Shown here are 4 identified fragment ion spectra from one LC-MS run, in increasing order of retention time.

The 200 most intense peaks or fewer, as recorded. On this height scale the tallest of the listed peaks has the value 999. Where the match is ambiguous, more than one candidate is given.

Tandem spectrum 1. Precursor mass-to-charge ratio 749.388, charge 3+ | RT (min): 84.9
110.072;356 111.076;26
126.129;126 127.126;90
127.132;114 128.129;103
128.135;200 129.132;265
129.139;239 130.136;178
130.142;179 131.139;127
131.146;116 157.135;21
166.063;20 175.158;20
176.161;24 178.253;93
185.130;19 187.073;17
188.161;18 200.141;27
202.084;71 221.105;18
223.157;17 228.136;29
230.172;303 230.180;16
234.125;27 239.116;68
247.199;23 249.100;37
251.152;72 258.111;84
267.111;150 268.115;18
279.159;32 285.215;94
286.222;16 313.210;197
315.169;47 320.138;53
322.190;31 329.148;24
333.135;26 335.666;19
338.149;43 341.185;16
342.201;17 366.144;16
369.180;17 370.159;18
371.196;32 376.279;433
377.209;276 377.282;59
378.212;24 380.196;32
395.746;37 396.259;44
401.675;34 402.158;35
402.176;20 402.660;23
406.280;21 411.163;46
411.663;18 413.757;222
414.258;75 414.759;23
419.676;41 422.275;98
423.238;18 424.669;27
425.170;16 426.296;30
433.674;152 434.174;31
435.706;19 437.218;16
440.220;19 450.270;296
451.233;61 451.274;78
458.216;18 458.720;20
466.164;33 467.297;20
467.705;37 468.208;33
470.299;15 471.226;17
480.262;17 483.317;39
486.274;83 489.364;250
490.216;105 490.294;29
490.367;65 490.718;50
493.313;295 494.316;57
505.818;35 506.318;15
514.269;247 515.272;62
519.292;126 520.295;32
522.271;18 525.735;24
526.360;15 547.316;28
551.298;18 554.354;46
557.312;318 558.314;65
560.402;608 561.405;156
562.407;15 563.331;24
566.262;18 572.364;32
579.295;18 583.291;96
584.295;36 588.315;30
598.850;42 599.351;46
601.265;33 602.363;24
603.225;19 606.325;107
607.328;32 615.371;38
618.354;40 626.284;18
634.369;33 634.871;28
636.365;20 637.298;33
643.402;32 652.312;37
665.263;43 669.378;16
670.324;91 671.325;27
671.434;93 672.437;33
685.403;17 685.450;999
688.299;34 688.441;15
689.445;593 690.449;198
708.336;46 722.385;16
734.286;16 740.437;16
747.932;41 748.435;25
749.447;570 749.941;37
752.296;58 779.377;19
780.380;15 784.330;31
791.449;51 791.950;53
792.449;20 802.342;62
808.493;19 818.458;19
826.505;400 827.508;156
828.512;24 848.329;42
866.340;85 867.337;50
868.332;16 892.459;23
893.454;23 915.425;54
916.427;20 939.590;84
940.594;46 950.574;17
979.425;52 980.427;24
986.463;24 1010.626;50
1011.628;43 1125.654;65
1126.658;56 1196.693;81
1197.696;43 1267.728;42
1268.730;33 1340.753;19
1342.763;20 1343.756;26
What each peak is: 376.28 is y1 +K[+229.1629]; 489.36 is y2 +I; 560.40 is y3 +A; 689.45 is y4 +E; 826.51 is y5 +H; 413.76 is y5 2+; 939.59 is y6 +L; 470.30 is y6 2+; 1010.63 is y7 +A; 505.82 is y7 2+; 1125.65 is y8 +D; 563.33 is y8 2+; 1196.69 is y9 +A; 598.85 is y9 2+; 1267.73 is y10 +A; 634.37 is y10 2+; 791.45 is y13 2+ +SNL; 377.21 is b1 +[+229.1629]-M[+15.9949]; 514.27 is b2 +H; 665.26 is b3 +C[+47.9847]; 333.14 is b3 2+; 752.30 is b4 +S; 866.34 is b5 +N; 433.67 is b5 2+; 979.43 is b6 +L; 490.22 is b6 2+; 525.74 is b7 2+ +A; 671.43 is y4-H2O; 808.49 is y5-H2O; 450.27 is b2-CH4SO; 601.27 is b3-CH4SO; 688.30 is b4-CH4SO; 734.29 is b4-H2O; 802.34 is b5-CH4SO; 848.33 is b5-H2O; 424.67 is b5-H2O 2+; 915.43 is b6-CH4SO; 986.46 is b7-CH4SO; 486.27 is a2; 157.14 is int(LA-CO); 185.13 is int(LA); 187.07 is int(AD); 200.14 is int(NL-CO); 202.08 is int(SN); 223.16 is int(LH-CO); 228.14 is int(NL); 239.12 is int(HE-CO); 249.10 is int(HE-H2O); 251.15 is int(LH); 258.11 is int(AAD); 267.11 is int(HE); 315.17 is int(SNL); 320.14 is int(HEA-H2O); 322.19 is int(ALH); 329.15 is int(AADA); 338.15 is int(HEA); 371.20 is int(LAAD); 380.20 is int(LHE); 437.22 is int(DALH); 451.23 is int(ALHE); 466.16 is int(C[+47.9847]SNL); 110.07 is imm(H); 230.17 is tag ion; 126.13 is tag reporter; 127.13 is tag reporter; 127.13 is tag reporter; 128.13 is tag reporter; 128.14 is tag reporter; 129.13 is tag reporter; 129.14 is tag reporter; 130.14 is tag reporter; 130.14 is tag reporter; 131.14 is tag reporter; 131.15 is tag reporter; 111.08 is imm(H) iso1; 268.12 is int(HE) iso1; 377.28 is y1 iso1; 378.21 is b1 iso1; 414.26 is y5 2+ iso1; 414.76 is y5 2+ iso2; 425.17 is b5-H2O 2+ iso1; 434.17 is b5 2+ iso1; 451.27 is b2-CH4SO iso1; 490.37 is y2 iso1; 490.72 is b6 2+ iso1; 506.32 is y7 2+ iso1; 515.27 is b2 iso1; 561.41 is y3 iso1; 562.41 is y3 iso2; 599.35 is y9 2+ iso1; 634.87 is y10 2+ iso1; 672.44 is y4-H2O iso1; 690.45 is y4 iso1; 791.95 is y13 2+ iso1; 792.45 is y13 2+ iso2; 827.51 is y5 iso1; 828.51 is y5 iso2; 867.34 is b5 iso1; 916.43 is b6-CH4SO iso1; 940.59 is y6 iso1; 980.43 is b6 iso1; 1011.63 is y7 iso1; 1126.66 is y8 iso1; 1197.70 is y9 iso1; 1268.73 is y10 iso1
Proposed peptide: [+229.1629]-M[+15.9949]HC[+47.9847]SNLAADALHEAIK[+229.1629], probability 90%
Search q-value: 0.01

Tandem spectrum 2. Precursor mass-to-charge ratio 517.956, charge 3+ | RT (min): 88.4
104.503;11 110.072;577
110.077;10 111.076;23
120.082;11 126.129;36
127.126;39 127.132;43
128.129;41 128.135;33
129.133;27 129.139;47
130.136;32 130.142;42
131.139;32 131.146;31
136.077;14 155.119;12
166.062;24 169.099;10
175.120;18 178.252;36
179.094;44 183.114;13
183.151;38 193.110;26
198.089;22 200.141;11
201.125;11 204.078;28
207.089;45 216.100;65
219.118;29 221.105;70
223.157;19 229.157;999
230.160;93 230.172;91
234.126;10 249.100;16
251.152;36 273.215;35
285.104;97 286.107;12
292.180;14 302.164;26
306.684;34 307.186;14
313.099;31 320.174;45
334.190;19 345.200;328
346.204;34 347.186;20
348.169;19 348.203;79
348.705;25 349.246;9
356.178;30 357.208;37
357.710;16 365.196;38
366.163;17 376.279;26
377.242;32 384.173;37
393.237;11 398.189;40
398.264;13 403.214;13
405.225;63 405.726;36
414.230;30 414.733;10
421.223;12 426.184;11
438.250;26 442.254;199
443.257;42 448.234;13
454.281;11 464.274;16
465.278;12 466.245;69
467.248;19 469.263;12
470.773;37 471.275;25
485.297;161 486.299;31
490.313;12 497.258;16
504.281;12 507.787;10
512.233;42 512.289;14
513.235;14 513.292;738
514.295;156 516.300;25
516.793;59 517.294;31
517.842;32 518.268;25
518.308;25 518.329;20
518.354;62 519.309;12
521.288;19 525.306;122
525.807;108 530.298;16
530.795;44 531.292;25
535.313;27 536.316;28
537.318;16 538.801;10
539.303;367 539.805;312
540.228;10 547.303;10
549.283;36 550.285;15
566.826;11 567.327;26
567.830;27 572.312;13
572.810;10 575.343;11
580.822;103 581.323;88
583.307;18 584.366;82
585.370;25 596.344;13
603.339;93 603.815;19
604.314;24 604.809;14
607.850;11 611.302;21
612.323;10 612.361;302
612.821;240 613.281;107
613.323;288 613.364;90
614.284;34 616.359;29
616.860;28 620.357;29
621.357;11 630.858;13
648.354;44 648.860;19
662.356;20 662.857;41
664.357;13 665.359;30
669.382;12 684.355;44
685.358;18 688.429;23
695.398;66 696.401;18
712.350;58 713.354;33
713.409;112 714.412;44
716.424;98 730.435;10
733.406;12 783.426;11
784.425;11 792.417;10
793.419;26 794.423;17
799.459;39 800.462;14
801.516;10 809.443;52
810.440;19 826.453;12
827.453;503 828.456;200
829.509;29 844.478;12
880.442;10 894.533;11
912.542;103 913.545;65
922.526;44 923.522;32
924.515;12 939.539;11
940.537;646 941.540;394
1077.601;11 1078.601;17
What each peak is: 229.16 is y2 +PL; 612.32 is y5 +HM[+15.9949]V; 345.20 is b1 +[+229.1629]-D; 442.25 is b2 +P; 513.29 is b3 +A; 612.36 is b4 +V; 713.41 is b5 +T; 827.45 is b6 +N; 940.54 is b7 +L; 1077.60 is b8 +H; 539.30 is b8 2+; 612.82 is b9 2+ +M[+15.9949]; 662.36 is b10 2+ +V; 695.40 is b5-H2O; 809.44 is b6-H2O; 922.53 is b7-H2O; 530.30 is b8-H2O 2+; 530.80 is b8-NH3 2+; 603.82 is b9-H2O 2+; 485.30 is a3; 584.37 is a4; 799.46 is a6; 912.54 is a7; 169.10 is int(PA); 183.11 is int(VT-H2O); 198.09 is int(TN-H2O); 201.13 is int(VT); 216.10 is int(TN); 223.16 is int(LH-CO); 251.15 is int(LH); 285.10 is int(HM[+15.9949]); 365.20 is int(NLH); 384.17 is int(HM[+15.9949]V); 398.19 is int(LHM[+15.9949]); 466.25 is int(TNLH); 497.26 is int(LHM[+15.9949]V); 512.23 is int(NLHM[+15.9949]); 596.34 is int(PAVTNL); 110.07 is imm(H); 230.17 is tag ion; 126.13 is tag reporter; 127.13 is tag reporter; 127.13 is tag reporter; 128.13 is tag reporter; 128.14 is tag reporter; 129.13 is tag reporter; 129.14 is tag reporter; 130.14 is tag reporter; 130.14 is tag reporter; 131.14 is tag reporter; 131.15 is tag reporter; 111.08 is imm(H) iso1; 230.16 is y2 iso1; 286.11 is int(HM[+15.9949]) iso1; 346.20 is b1 iso1; 443.26 is b2 iso1; 467.25 is int(TNLH) iso1; 486.30 is a3 iso1; 513.24 is int(NLHM[+15.9949]) iso1; 514.30 is b3 iso1; 531.29 is b8-NH3 2+ iso1; 539.81 is b8 2+ iso1; 585.37 is a4 iso1; 604.31 is b9-H2O 2+ iso1; 613.32 is b9 2+ iso1; 696.40 is b5-H2O iso1; 714.41 is b5 iso1; 800.46 is a6 iso1; 810.44 is b6-H2O iso1; 828.46 is b6 iso1; 913.55 is a7 iso1; 923.52 is b7-H2O iso1; 941.54 is b7 iso1
Proposed peptide: [+229.1629]-DPAVTNLHM[+15.9949]VPL, probability 98%
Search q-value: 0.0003; Peptide ends: one end was not made by the enzyme

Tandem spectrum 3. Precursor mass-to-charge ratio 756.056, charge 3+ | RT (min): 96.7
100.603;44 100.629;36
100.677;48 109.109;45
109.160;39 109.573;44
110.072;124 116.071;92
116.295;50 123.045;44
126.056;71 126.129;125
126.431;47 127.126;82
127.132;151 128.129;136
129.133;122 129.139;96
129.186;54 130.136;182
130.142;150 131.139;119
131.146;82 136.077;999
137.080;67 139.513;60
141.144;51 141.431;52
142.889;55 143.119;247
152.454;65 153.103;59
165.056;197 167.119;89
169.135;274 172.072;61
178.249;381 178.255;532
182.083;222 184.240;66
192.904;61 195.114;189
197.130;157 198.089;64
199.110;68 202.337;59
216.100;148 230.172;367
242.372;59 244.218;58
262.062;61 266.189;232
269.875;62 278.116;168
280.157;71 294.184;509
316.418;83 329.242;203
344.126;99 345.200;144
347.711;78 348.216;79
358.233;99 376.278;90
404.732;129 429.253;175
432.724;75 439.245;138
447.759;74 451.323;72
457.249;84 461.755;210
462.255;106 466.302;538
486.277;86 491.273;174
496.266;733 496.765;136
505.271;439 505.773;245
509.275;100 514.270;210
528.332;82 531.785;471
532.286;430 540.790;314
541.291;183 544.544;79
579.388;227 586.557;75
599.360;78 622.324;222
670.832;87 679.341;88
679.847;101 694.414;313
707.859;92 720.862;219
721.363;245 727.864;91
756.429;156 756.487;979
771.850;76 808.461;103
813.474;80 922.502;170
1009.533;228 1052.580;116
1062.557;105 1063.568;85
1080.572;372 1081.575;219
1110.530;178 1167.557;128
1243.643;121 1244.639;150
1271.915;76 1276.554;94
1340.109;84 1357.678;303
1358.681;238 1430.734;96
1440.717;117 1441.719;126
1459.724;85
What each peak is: 182.08 is y1 +Y; 329.24 is b1 +[+229.1629]-V; 466.30 is b2 +H; 579.39 is b3 +L; 694.41 is b4 +D; 347.71 is b4 2+; 808.46 is b5 +N; 404.73 is b5 2+; 922.50 is b6 +N; 461.76 is b6 2+; 1009.53 is b7 +S; 505.27 is b7 2+; 1080.57 is b8 +A; 540.79 is b8 2+; 1243.64 is b9 +Y; 622.32 is b9 2+; 1357.68 is b10 +N; 679.34 is b10 2+; 496.27 is b7-H2O 2+; 1062.56 is b8-H2O; 531.79 is b8-H2O 2+; 670.83 is b10-NH3 2+; 1440.72 is b11-H2O; 720.86 is b11-H2O 2+; 721.36 is b11-NH3 2+; 1052.58 is a8; 167.12 is int(PP-CO); 169.14 is int(PV-CO); 195.11 is int(PP); 197.13 is int(PV); 198.09 is int(NT-H2O); 199.11 is int(TP); 216.10 is int(NT); 278.12 is int(YN); 294.18 is int(PPV); 457.25 is int(PPVY); 514.27 is int(PPVYG); 110.07 is imm(H); 136.08 is imm(Y); 230.17 is tag ion; 126.13 is tag reporter; 127.13 is tag reporter; 127.13 is tag reporter; 128.13 is tag reporter; 129.13 is tag reporter; 129.14 is tag reporter; 130.14 is tag reporter; 130.14 is tag reporter; 131.14 is tag reporter; 131.15 is tag reporter; 137.08 is imm(Y) iso1; 462.26 is b6 2+ iso1; 496.77 is b7-H2O 2+ iso1; 505.77 is b7 2+ iso1; 532.29 is b8-H2O 2+ iso1; 541.29 is b8 2+ iso1; 679.85 is b10 2+ iso1; 1063.57 is b8-H2O iso1; 1081.58 is b8 iso1; 1244.64 is b9 iso1; 1358.68 is b10 iso1; 1441.72 is b11-H2O iso1
Proposed peptide: [+229.1629]-VHLDNNSAYNTPPVYGIY, probability 99%
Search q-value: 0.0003; Peptide ends: one end was not made by the enzyme

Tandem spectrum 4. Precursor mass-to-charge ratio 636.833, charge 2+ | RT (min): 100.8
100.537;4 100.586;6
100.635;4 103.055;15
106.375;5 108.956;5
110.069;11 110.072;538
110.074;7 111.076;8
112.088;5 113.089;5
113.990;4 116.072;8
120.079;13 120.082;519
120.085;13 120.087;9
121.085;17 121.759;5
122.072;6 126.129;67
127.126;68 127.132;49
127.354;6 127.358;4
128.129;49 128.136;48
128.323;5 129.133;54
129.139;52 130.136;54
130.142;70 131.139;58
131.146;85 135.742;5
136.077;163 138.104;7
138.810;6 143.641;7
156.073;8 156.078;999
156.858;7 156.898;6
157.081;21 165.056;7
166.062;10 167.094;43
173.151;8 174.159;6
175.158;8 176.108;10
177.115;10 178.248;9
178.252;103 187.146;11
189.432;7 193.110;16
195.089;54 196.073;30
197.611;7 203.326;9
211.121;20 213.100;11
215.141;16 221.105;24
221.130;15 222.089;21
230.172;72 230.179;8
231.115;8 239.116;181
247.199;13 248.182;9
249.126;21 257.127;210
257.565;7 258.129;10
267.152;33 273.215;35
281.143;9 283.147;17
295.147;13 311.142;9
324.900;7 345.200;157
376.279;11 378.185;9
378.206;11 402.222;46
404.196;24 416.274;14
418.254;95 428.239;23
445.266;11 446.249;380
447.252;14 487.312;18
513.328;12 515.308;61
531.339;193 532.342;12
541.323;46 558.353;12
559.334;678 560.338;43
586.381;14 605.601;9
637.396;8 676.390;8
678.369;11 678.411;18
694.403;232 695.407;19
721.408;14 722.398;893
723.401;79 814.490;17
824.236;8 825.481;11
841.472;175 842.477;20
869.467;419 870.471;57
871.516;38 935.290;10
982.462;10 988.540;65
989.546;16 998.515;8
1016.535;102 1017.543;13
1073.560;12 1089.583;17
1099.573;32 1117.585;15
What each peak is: 156.08 is y1 +H; 257.13 is y2 +T; 404.20 is y3 +F; 345.20 is b1 +[+229.1629]-D; 446.25 is b2 +T; 559.33 is b3 +L; 722.40 is b4 +Y; 869.47 is b5 +F; 1016.54 is b6 +F; 1117.59 is b7 +T; 239.12 is y2-H2O; 428.24 is b2-H2O; 541.32 is b3-H2O; 1099.57 is b7-H2O; 418.25 is a2; 531.34 is a3; 694.40 is a4; 841.47 is a5; 988.54 is a6; 187.15 is int(TL-CO); 215.14 is int(TL); 221.13 is int(FT-CO); 231.12 is int(FT-H2O); 249.13 is int(FT); 267.15 is int(FF-CO); 283.15 is int(YF-CO); 295.15 is int(FF); 311.14 is int(YF); 378.21 is int(TLY); 110.07 is imm(H); 120.08 is imm(F); 136.08 is imm(Y); 230.17 is tag ion; 126.13 is tag reporter; 127.13 is tag reporter; 127.13 is tag reporter; 128.13 is tag reporter; 128.14 is tag reporter; 129.13 is tag reporter; 129.14 is tag reporter; 130.14 is tag reporter; 130.14 is tag reporter; 131.14 is tag reporter; 131.15 is tag reporter; 111.08 is imm(H) iso1; 121.09 is imm(F) iso1; 157.08 is y1 iso1; 258.13 is y2 iso1; 447.25 is b2 iso1; 532.34 is a3 iso1; 560.34 is b3 iso1; 695.41 is a4 iso1; 723.40 is b4 iso1; 842.48 is a5 iso1; 870.47 is b5 iso1; 989.55 is a6 iso1; 1017.54 is b6 iso1
Proposed peptide: [+229.1629]-DTLYFFTH, probability 99%
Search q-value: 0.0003; Peptide ends: one end was not made by the enzyme

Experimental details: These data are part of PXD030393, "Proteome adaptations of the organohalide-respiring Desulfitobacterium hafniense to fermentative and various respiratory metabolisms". Organism(s): Desulfitobacterium hafniense DCB-2. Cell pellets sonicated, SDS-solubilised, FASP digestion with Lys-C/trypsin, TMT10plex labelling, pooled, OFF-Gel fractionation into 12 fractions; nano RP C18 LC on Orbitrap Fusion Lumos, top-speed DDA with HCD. Protease: trypsin. Acquisition: HCD on Orbitrap Fusion Lumos.